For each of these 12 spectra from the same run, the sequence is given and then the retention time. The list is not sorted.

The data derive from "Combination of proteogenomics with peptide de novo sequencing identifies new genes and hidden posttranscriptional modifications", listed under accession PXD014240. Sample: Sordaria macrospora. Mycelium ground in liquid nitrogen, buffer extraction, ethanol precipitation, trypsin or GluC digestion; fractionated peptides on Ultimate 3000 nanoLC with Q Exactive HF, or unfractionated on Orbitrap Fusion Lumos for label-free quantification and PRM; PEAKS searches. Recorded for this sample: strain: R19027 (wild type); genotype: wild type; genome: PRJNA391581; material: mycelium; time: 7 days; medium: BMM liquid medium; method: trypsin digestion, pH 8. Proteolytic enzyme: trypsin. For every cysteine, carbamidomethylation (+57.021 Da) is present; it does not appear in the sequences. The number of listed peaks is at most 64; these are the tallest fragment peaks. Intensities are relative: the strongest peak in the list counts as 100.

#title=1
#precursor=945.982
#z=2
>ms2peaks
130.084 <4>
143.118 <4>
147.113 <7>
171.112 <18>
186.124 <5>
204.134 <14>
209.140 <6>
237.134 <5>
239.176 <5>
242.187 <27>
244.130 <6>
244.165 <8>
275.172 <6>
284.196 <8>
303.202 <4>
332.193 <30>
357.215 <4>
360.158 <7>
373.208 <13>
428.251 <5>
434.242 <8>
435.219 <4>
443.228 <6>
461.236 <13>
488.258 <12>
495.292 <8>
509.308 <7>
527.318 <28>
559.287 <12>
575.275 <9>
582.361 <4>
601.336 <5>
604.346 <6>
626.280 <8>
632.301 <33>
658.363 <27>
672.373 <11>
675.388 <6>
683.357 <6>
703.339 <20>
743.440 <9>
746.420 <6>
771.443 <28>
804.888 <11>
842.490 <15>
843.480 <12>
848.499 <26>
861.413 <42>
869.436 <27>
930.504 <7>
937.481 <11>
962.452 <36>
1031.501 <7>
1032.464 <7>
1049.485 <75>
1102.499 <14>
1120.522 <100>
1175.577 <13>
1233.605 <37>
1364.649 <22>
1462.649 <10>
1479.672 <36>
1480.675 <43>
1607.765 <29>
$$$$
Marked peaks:
130.084: y1-NH3
143.118: a2
147.113: y1
171.112: b2
186.124: y2-H2O
204.134: y2
242.187: internal LK
244.130: internal KD
275.172: y3
284.196: b3
332.193: y4
357.215: internal LKD
360.158: internal DML
373.208: internal LAST
428.251: internal ALKD
443.228: y5-H2O
461.236: y5
509.308: b5-H2O
527.318: b5
575.275: y6
632.301: y7
658.363: b6
703.339: y8
771.443: b7
842.490: b8
861.413: y10
962.452: y11
1032.464: y12-NH3
1049.485: y12
1120.522: y13
1233.605: y14
1364.649: y15
1462.649: y16-NH3
1479.672: y16
1480.675: y16 13C
1607.765: y17
Best match: VALKDMLASTGTAGNEGAGK [99%]
Eluted at 41.7 min

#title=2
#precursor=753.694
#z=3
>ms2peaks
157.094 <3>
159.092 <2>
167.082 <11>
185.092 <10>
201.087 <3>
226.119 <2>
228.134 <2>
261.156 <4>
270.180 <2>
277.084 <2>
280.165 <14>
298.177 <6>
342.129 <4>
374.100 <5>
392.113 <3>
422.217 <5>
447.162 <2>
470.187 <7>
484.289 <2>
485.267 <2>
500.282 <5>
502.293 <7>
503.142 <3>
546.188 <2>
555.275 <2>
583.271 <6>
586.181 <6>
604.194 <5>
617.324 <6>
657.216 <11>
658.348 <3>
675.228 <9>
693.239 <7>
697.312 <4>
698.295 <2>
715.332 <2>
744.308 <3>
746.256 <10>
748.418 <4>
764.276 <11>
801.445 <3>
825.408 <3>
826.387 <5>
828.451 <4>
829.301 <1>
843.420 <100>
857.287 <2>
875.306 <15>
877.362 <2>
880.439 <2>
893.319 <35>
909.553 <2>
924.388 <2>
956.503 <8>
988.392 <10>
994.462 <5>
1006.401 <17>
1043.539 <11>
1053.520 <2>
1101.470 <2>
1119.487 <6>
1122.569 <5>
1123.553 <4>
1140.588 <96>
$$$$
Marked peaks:
167.082: internal PS-H2O
185.092: internal PS
201.087: internal AE
228.134: internal LN
261.156: y2
277.084: internal M(+15.99)E
280.165: internal LPS-H2O
298.177: internal LPS
342.129: internal PED
374.100: b3-H2O
392.113: b3
422.217: y7++
470.187: internal PEDQ
484.289: y4-H2O
485.267: y4-NH3
502.293: y4
503.142: b4-H2O
583.271: internal PEDQL
604.194: b5-H2O
617.324: y5
675.228: b6-H2O
693.239: b6
697.312: internal PEDQLN
764.276: b7
825.408: y7-H2O
826.387: y7-NH3
843.420: y7
875.306: b8-H2O
893.319: b8
956.503: y8
988.392: b9-H2O
1006.401: b9
1043.539: y9
1101.470: b10-H2O
1119.487: b10
1122.569: y10-H2O
1123.553: y10-NH3
1140.588: y10
Best match: EDM(+15.99)ETAAELLPSIPEDQLNK [99%]
Eluted at 73.6 min

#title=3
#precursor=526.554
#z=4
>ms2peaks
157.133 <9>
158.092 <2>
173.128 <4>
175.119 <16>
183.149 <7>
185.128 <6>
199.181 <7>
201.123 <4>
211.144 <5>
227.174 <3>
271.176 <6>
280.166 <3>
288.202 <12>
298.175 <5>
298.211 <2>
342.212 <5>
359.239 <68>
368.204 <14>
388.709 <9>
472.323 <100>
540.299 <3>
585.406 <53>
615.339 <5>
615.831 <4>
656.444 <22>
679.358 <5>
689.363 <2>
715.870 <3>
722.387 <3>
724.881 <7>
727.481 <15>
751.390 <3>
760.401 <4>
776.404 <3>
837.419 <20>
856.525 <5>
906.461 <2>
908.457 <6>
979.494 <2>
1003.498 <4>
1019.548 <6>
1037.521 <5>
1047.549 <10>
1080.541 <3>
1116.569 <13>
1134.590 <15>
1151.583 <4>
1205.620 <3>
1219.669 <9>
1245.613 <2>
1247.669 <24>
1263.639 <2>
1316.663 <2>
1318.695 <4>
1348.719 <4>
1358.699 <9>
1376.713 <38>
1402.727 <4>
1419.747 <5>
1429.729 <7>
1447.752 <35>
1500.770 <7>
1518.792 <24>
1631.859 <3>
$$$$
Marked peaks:
157.133: internal AL-CO
158.092: y1-NH3
173.128: internal LS-CO
175.119: y1
183.149: internal PL-CO
185.128: internal AL
199.181: internal LI-CO
201.123: internal LS
211.144: internal PL
227.174: internal LI
271.176: y2-NH3
280.166: internal PLS-H2O
288.202: y2
298.175: internal PLS
298.211: internal ALI
342.212: y3-NH3
359.239: y3
368.204: b3
472.323: y4
540.299: internal PLSLE
585.406: y5
615.339: b11-H2O++
615.831: b11-NH3++
656.444: y6
715.870: b13-NH3++
722.387: b6
727.481: y7
751.390: b14-NH3++
837.419: b7
856.525: y8
1047.549: b9
1116.569: b10-H2O
1134.590: b10
1219.669: a11
1247.669: b11
1348.719: a12
1358.699: b12-H2O
1376.713: b12
1419.747: a13
1429.729: b13-H2O
1447.752: b13
1500.770: b14-H2O
1518.792: b14
1631.859: b15
Best match: NPRPKEDPLSLEAALIAIR [99%]
Eluted at 67.3 min

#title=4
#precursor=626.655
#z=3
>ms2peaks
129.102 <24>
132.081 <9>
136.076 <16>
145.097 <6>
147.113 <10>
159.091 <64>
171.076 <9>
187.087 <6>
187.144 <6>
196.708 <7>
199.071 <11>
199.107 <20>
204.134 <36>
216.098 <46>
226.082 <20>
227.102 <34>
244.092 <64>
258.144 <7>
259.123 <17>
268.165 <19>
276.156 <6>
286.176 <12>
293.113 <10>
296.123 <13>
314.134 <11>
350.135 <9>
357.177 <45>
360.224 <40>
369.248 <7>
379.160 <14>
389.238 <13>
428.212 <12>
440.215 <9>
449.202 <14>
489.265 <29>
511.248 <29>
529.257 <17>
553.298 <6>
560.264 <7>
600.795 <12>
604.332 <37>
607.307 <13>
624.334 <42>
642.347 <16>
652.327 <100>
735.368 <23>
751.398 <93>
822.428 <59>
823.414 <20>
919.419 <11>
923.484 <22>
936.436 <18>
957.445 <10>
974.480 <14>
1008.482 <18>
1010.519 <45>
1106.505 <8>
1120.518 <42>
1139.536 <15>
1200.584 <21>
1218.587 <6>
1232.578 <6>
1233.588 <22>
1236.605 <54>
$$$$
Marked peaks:
129.102: y1-H2O
136.076: imm(Y)
147.113: y1
199.107: internal PE-CO
204.134: y2
216.098: a2
226.082: b2-H2O
227.102: internal PE
244.092: b2
286.176: y3-NH3
293.113: internal YE
296.123: internal PES-H2O
314.134: internal PES
350.135: internal YEG
357.177: b3
360.224: y4
428.212: b4
449.202: internal VYEG
489.265: y5
511.248: b5-H2O
529.257: b5
624.334: b6-H2O
642.347: b6
652.327: y6
751.398: y7
822.428: y8
923.484: y9
1010.519: y10
1218.587: y12-H2O
1236.605: y12
Best match: NELATLPESTAVYEGVGK [99%]
Eluted at 58.4 min

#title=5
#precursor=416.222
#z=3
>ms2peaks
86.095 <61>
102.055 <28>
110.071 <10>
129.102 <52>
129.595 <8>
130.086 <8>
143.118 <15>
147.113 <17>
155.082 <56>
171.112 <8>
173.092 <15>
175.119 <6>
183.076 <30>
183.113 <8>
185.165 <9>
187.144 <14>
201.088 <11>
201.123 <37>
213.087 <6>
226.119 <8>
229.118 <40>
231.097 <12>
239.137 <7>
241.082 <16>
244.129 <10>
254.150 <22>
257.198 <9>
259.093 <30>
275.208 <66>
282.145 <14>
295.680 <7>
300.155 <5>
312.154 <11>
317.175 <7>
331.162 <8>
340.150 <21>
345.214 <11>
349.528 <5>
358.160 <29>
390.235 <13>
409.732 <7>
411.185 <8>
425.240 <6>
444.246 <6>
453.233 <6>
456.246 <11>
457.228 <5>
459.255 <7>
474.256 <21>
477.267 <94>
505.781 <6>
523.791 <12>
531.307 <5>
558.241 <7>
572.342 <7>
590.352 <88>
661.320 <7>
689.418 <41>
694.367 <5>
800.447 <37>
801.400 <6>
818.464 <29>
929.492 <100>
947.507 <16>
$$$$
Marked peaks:
86.095: imm(L/I)
102.055: a1
129.102: y1-H2O
129.595: y2-NH3++
130.086: y1-NH3
143.118: internal AV-CO
147.113: y1
171.112: internal AV
173.092: a2
183.076: b2-H2O
183.113: internal LS-H2O
201.088: b2
201.123: internal LS
229.118: internal VE
231.097: internal EE-CO
239.137: y4++
241.082: internal EE-H2O
244.129: internal DK
257.198: y2-H2O
259.093: internal EE
275.208: y2
282.145: b3-H2O
295.680: y5++
300.155: b3
331.162: internal SDK
340.150: internal VEE-H2O
345.214: y6++
349.528: y9+++
358.160: internal VEE
390.235: y3
409.732: y7++
411.185: b4-H2O
444.246: internal LSDK
457.228: internal VEEV
459.255: y4-H2O
474.256: y8++
477.267: y4
523.791: y9++
558.241: b5
572.342: y5-H2O
590.352: y5
689.418: y6
800.447: y7-H2O
818.464: y7
929.492: y8-H2O
947.507: y8
Best match: EAVEEVLSDKK [99%]
Eluted at 21.8 min

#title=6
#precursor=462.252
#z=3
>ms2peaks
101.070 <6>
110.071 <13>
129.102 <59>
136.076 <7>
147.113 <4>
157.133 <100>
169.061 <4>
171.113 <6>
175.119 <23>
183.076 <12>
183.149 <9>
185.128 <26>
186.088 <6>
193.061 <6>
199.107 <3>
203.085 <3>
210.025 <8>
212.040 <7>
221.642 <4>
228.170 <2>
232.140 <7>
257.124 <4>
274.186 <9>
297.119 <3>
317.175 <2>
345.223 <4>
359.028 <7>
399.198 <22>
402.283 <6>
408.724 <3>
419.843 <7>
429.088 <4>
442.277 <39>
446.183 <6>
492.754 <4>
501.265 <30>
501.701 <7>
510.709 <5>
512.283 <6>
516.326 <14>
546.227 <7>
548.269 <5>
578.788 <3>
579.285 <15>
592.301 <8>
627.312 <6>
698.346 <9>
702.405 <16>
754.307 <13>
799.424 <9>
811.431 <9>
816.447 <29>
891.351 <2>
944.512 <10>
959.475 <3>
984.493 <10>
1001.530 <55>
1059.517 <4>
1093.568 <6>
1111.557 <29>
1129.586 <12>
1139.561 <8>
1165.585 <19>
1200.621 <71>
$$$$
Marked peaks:
101.070: imm(Q)
157.133: a2
175.119: y1
185.128: b2
186.088: internal QG
228.170: a3
257.124: internal AQG
274.186: y2
402.283: y3
408.724: y6++
492.754: y8-NH3++
501.265: y8++
516.326: y4
592.301: y10-NH3++
702.405: y5
799.424: y6-NH3
816.447: y6
944.512: y7
984.493: y8-NH3
1001.530: y8
1093.568: b10-H2O
1111.557: b10
1129.586: y9
1200.621: y10
Best match: AIAQGQNWNKVR [99%]
Eluted at 14.8 min

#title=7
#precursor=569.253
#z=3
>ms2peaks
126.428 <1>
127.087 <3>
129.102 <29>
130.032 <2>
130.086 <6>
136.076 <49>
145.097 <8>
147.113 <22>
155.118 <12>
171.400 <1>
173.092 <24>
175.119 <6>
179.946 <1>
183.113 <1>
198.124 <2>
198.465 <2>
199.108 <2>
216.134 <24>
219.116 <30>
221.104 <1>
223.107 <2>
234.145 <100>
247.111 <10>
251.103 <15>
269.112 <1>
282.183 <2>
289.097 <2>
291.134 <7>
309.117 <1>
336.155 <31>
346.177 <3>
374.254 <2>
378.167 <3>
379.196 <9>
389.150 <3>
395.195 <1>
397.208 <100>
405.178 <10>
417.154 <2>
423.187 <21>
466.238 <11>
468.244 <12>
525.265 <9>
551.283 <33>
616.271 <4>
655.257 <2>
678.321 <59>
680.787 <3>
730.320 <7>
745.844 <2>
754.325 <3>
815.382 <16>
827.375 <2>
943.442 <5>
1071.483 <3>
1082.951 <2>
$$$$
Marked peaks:
136.076: imm(Y)
175.119: y1
183.113: b2-CH4SO
219.116: a2
247.111: b2
282.183: b3-CH4SO
291.134: y4++
346.177: b3
389.150: internal VEC
417.154: internal CQQ
466.238: y3
616.271: y9++
678.321: y5
680.787: y10++
730.320: y11++
815.382: y6
827.375: b7-CH4SO
943.442: y7
1071.483: y8
Best match: M(+15.99)VVECQQHPDYQR [99%]
Eluted at 9.9 min

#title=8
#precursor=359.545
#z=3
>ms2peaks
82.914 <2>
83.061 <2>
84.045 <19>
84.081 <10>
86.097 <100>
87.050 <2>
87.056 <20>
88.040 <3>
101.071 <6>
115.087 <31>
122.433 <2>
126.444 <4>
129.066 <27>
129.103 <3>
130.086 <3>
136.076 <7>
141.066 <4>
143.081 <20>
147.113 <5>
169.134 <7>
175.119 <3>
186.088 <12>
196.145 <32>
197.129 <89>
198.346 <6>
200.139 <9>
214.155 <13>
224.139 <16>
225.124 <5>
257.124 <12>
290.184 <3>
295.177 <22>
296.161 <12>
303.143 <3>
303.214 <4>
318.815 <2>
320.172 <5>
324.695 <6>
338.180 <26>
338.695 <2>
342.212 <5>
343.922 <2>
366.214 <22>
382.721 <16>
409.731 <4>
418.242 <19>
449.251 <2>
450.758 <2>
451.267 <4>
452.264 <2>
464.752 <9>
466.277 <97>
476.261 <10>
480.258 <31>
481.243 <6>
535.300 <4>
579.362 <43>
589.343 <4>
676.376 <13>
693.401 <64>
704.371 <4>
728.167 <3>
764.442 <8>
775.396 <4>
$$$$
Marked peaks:
84.045: imm(Q-NH3)
84.081: imm(K-NH3)
86.097: imm(L/I)
87.056: imm(N)
101.071: a1
115.087: internal AA-CO
129.103: y1-H2O
130.086: y1-NH3
136.076: imm(Y)
143.081: internal AA
147.113: y1
186.088: internal AN
214.155: a2
224.139: b2-H2O
225.124: b2-NH3
257.124: internal AAN
290.184: y4++
295.177: b3-H2O
296.161: b3-NH3
303.214: y2
320.172: internal YR
338.695: y5-NH3++
366.214: b4-H2O
382.721: y6++
409.731: y7-NH3++
418.242: y7++
449.251: y3-NH3
466.277: y3
480.258: b5-H2O
481.243: b5-NH3
579.362: y4
676.376: y5-NH3
693.401: y5
764.442: y6
Best match: QIAANIYRK [99%]
Eluted at 11.7 min

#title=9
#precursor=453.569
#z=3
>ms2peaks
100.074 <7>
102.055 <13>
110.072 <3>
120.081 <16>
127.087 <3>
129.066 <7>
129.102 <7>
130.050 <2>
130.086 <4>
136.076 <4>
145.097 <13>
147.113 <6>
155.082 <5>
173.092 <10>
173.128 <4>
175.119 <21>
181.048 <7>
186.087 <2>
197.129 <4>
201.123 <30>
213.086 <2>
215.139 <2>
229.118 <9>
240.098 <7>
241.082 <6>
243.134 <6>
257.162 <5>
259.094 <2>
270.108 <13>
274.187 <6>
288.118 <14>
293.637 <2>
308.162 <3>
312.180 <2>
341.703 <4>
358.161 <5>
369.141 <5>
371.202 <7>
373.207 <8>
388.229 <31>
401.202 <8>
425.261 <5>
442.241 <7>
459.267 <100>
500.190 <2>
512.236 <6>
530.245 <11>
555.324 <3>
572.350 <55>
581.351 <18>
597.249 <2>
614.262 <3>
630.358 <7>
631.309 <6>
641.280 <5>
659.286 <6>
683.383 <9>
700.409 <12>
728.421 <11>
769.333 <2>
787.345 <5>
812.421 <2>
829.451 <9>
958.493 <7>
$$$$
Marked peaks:
102.055: imm(E)
145.097: a2
155.082: b2-H2O
173.092: b2
175.119: y1
186.087: internal AN
201.123: internal DL-CO
215.139: internal LE-CO
229.118: internal DL
241.082: internal EE-H2O
243.134: internal LE
257.162: y2-NH3
259.094: internal EE
270.108: b3-H2O
274.187: y2
288.118: b3
358.161: internal DLE
371.202: y3-NH3
373.207: a4
388.229: y3
401.202: b4
442.241: y4-NH3
459.267: y4
512.236: b5-H2O
530.245: b5
555.324: y5-NH3
572.350: y5
641.280: b6-H2O
659.286: b6
683.383: y6-NH3
700.409: y6
769.333: b7-H2O
787.345: b7
812.421: y7-NH3
829.451: y7
958.493: y8
Best match: ATDLEEQLANVR [99%]
Eluted at 46.8 min

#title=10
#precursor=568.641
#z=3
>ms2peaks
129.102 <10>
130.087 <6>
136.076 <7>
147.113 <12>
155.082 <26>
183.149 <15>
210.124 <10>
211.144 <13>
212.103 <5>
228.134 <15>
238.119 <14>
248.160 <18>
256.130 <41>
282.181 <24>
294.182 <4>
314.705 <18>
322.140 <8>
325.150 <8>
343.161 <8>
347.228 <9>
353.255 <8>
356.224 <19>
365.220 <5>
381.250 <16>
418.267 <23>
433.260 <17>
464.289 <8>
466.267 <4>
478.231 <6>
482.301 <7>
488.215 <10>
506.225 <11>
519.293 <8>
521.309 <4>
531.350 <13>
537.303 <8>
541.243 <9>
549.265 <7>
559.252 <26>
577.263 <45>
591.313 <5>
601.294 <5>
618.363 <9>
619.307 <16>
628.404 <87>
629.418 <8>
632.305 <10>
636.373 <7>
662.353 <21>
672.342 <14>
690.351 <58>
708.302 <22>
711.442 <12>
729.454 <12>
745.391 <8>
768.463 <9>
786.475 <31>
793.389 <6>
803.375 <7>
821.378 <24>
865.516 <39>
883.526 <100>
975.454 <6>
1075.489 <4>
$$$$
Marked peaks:
129.102: y1-H2O
130.087: y1-NH3
136.076: imm(Y)
147.113: y1
155.082: internal PG
183.149: a2
211.144: b2
238.119: internal PGT-H2O
248.160: y2
256.130: internal PGT
282.181: internal PIA
314.705: y6++
322.140: internal SYA
343.161: internal PGTS
347.228: y3
356.224: y7-H2O++
381.250: internal PIAV
418.267: y4
433.260: y9-H2O++
466.267: internal PGTPI
482.301: internal PIAVT
506.225: internal PGTSY
531.350: y5
537.303: internal PGTPIA
577.263: internal PGTSYA
591.313: a6
601.294: b6-H2O
619.307: b6
628.404: y6
662.353: a7
672.342: b7-H2O
690.351: b7
711.442: y7-H2O
729.454: y7
768.463: y8-H2O
786.475: y8
793.389: a8
803.375: b8-H2O
821.378: b8
865.516: y9-H2O
883.526: y9
975.454: b10
Best match: IPGTSYAMPGTPIAVTK [99%]
Eluted at 58.1 min

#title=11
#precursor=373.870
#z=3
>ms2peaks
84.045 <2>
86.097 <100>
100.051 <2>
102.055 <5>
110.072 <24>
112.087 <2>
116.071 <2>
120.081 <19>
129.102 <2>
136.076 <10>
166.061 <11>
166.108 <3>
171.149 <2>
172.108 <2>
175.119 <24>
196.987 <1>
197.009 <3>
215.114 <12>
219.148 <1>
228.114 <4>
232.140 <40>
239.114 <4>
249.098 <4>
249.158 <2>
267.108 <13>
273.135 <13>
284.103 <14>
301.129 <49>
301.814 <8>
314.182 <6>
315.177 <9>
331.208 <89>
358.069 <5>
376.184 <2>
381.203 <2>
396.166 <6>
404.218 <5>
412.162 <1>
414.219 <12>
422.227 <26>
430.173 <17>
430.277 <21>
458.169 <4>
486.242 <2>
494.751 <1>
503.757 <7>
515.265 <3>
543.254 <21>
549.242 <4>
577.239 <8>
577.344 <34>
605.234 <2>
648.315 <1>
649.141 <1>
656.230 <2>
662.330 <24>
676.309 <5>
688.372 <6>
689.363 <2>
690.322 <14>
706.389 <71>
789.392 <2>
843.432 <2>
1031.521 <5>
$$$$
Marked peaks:
84.045: imm(E-H2O)
86.097: imm(L/I)
102.055: imm(E)
110.072: imm(H)
112.087: imm(R-NH3)
120.081: imm(F)
136.076: imm(Y)
166.108: y3++
175.119: y1
215.114: y2-NH3
232.140: y2
239.114: internal HE-CO
249.098: internal HE-H2O
249.158: a2
267.108: internal HE
273.135: internal YH-CO
301.129: internal YH
314.182: y3-NH3
331.208: y3
376.184: internal EFV
412.162: internal YHE-H2O
422.227: y7++
430.173: internal YHE
430.277: y4
494.751: y8-H2O++
503.757: y8++
543.254: b4
577.239: internal YHEF
577.344: y5
662.330: a5
688.372: y6-H2O
689.363: y6-NH3
690.322: b5
706.389: y6
789.392: b6
Best match: IYHEFVVGR [99%]
Eluted at 26.7 min

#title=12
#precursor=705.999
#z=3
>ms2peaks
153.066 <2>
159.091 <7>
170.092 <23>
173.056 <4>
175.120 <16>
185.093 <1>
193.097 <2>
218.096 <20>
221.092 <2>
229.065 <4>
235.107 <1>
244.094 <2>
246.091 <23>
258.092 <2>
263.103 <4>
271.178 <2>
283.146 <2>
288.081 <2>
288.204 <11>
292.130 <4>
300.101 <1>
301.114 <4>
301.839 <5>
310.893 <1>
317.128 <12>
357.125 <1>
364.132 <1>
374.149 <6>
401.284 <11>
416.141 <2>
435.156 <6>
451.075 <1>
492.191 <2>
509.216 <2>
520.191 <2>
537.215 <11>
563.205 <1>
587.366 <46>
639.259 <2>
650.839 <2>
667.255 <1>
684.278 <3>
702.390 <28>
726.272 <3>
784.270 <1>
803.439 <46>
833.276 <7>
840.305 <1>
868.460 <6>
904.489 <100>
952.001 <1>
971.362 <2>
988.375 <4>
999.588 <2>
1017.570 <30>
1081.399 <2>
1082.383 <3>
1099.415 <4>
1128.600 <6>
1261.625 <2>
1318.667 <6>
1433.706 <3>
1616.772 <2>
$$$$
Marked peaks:
159.091: imm(W)
173.056: internal DG
175.120: y1
193.097: internal GY-CO
218.096: a2
221.092: internal GY
229.065: b2-NH3
235.107: internal FD-CO
244.094: internal DQ
246.091: b2
263.103: internal FD
271.178: y2-NH3
288.081: internal DGD
288.204: y2
292.130: internal AGY
300.101: b3-NH3
301.114: internal GDQ
317.128: b3
357.125: b4-NH3
374.149: b4
401.284: y3
416.141: internal DGDQ
509.216: a5
520.191: b5-NH3
537.215: b5
587.366: y4
650.839: y11-NH3++
667.255: b6-NH3
684.278: b6
702.390: y5
803.439: y6
904.489: y7
971.362: b9
1017.570: y8
1081.399: b10-H2O
1082.383: b10-NH3
1099.415: b10
1128.600: y9-NH3
Best match: NMAGYFDGDQLTTDWLLR [99%]
Eluted at 91.8 min